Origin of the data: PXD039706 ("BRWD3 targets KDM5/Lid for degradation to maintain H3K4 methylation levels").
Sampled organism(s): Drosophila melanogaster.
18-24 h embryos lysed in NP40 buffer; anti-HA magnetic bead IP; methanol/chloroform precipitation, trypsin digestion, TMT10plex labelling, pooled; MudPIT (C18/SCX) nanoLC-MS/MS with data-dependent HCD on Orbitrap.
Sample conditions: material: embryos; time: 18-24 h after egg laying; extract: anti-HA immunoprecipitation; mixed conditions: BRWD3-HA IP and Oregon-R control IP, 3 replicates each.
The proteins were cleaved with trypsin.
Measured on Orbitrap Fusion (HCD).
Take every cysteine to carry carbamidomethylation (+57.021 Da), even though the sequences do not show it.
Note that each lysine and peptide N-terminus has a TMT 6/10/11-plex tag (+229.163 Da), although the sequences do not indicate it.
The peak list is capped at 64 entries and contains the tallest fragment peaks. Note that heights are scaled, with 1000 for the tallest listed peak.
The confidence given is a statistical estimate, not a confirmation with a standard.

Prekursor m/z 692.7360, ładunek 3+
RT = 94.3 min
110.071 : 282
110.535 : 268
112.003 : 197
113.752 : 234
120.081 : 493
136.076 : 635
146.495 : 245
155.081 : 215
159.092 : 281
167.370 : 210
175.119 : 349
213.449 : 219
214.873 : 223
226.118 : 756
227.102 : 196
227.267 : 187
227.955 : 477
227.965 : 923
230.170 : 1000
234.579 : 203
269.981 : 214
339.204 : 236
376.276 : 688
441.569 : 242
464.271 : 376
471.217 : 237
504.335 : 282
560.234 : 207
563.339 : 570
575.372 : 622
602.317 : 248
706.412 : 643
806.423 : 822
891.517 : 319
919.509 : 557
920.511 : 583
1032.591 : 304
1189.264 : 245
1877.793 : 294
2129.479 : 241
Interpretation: SFVENLLPQLMAQK
P(correct): 0.99
Calculated mass: 2075.1855 Da | Precursor mass error: +0.3 ppm | Matched intensity: 48% | Bonds covered: 9 of 13 | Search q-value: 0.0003 | Species: Drosophila melanogaster | Precursor neutral mass: 2075.186 Da | Order not shown by the fragments: S1-F2, E4-N5, P8-L10
Matched peaks: 230.170 cleaved tag; 806.423 b5; 376.276 y1; 706.412 y4; 575.372 y3; 920.511 b6 isotope; 563.339 b3; 919.509 b6; 120.081 imm(F); 464.271 b2; 891.517 a6; 1032.591 b7; 504.335 y2; 339.204 internal LPQ